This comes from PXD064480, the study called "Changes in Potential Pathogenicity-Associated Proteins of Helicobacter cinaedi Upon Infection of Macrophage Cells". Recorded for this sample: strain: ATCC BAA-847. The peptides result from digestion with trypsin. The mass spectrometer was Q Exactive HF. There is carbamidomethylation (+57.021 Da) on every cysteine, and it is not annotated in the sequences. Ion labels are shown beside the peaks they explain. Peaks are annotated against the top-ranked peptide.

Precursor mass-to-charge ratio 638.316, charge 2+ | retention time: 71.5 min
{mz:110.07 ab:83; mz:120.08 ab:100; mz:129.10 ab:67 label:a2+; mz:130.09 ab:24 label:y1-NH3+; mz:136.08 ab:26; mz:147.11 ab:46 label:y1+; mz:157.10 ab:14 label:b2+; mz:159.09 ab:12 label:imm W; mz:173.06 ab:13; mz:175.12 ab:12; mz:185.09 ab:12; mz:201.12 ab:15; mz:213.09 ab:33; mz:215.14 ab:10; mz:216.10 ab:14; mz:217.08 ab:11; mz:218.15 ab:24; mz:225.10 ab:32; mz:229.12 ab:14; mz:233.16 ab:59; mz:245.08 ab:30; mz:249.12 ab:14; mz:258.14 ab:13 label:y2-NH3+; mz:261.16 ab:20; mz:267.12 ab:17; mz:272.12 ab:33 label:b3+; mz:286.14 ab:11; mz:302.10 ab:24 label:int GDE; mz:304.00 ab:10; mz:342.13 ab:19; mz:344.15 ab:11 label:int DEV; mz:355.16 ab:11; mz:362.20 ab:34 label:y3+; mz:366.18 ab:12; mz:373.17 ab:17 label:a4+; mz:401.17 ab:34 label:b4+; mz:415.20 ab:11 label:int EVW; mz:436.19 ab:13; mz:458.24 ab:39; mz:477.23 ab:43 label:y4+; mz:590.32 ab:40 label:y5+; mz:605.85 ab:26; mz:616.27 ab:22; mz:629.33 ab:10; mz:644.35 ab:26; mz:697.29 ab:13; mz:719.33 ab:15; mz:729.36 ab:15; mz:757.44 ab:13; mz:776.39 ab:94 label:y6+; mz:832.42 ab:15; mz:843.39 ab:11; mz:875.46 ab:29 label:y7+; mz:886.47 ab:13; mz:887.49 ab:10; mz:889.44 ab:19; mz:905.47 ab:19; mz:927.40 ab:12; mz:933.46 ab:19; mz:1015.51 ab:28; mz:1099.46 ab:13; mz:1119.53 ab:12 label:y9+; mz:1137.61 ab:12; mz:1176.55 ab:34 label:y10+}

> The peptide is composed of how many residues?
Its length is 11 residues.

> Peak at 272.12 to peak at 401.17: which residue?
Taking the difference yields 129.05, in agreement with glutamate (E), residue mass 129.04.

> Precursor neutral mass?
Applying (m/z − 1.00728) × 2 yields 1274.617 Da.

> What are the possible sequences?
VGDEVWLDSQK
Confidence in the match: very strong

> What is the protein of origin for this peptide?
ABC transporter, ATP-binding protein (modC, A0AAI8MLJ2), residues 63 to 73.

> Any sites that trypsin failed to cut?
None were missed.